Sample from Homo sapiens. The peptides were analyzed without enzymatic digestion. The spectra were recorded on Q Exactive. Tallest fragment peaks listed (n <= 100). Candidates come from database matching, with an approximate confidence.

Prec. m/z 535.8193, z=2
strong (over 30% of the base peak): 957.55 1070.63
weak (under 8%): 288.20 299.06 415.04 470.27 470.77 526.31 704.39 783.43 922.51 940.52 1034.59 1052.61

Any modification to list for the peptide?
Modifications to report: none.

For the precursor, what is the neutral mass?
1069.624 Da [(m/z − 1.00728) × 2].

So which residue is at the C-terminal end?
Residue: leucine or isoleucine (L/I).

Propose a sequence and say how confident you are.
IPRITSDRL
Match probability: 0.99

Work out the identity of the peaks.
288.20 = y2+, 470.27 = b8++, 470.77 = y8-NH3++, 704.39 = y6+, 783.43 = b7+, 922.51 = b8-NH3+, 940.52 = y8-NH3+, 957.55 = y8+, 1070.63 = parent+

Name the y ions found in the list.
y2, y6 and y8.

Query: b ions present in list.
b7 and b8.

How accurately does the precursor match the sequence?
Calculation gives m/z 535.8195, hence an error of -0.3 ppm.